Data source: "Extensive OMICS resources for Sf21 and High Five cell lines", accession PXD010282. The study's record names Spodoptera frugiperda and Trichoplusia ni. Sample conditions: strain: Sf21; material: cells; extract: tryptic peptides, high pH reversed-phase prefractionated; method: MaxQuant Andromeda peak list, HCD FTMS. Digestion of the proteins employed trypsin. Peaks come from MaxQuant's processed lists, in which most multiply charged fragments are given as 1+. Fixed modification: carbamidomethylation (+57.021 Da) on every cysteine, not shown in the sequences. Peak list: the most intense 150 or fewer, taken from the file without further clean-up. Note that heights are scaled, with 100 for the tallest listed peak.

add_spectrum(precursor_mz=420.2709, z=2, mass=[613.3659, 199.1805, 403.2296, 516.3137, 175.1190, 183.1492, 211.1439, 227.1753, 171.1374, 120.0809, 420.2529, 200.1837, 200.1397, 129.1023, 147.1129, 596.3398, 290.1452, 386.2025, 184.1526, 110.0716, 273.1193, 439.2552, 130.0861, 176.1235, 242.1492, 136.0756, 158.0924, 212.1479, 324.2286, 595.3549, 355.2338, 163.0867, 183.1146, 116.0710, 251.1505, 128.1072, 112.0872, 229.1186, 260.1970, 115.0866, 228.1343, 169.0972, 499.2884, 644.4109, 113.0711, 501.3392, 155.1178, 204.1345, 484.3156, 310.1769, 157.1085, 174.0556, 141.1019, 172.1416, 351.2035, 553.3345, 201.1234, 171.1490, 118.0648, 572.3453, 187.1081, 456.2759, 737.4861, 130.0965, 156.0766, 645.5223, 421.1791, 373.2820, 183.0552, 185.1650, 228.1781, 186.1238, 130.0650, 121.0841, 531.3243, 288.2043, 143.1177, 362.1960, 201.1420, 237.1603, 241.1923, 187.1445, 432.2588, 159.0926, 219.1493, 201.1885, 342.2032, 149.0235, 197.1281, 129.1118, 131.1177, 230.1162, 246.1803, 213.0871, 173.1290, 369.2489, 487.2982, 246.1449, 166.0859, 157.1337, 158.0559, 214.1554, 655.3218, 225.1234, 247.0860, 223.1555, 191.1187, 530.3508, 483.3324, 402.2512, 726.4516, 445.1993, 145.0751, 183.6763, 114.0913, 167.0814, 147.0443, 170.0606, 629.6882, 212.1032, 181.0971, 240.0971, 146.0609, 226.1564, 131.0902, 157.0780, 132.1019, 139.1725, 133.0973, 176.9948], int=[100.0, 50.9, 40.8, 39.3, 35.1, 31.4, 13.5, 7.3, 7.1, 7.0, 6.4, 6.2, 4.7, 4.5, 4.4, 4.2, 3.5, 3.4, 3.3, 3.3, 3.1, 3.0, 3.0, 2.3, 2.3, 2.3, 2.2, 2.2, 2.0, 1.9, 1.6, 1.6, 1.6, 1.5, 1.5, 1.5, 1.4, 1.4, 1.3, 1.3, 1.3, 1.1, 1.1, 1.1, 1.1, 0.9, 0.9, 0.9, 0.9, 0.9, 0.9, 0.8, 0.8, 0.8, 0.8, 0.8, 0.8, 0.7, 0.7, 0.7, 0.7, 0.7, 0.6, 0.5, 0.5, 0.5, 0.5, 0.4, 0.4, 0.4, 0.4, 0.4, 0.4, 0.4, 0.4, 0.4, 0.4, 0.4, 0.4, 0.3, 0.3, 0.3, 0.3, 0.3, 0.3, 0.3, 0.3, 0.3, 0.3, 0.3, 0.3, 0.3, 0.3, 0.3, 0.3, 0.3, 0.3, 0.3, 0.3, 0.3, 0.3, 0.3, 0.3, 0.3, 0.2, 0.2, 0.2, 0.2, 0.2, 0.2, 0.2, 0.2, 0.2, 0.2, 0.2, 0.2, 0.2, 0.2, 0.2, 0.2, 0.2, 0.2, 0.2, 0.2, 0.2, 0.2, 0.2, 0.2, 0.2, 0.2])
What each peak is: 112.0872 = immonium R-NH3; 129.1118 = immonium R; 157.1085 = y1-H2O; 158.0924 = y1-NH3; 175.1190 = y1; 176.1235 = y1+i; 183.1492 = int LP-CO; 184.1526 = int LP-CO+i; 199.1805 = a2; 200.1837 = a2+i; 201.1234 = int LD-CO; 201.1885 = a2+2i; 211.1439 = int LP; 212.1479 = int LP+i; 227.1753 = b2; 228.1781 = b2+i; 229.1186 = int LD; 273.1193 = y2-NH3; 290.1452 = y2; 324.2286 = b3; 342.2032 = int ILD; 386.2025 = y3-NH3; 403.2296 = y3; 439.2552 = int PILD; 499.2884 = y4-NH3; 516.3137 = y4; 595.3549 = y5-H2O; 596.3398 = y5-NH3; 613.3659 = y5; 726.4516 = y6
What it could be:
  ILPILDR (prob. 40%)
  IIPILDR (prob. 30%)
  LIPLLDR (prob. 20%)
Measured neutral mass: 838.527 Da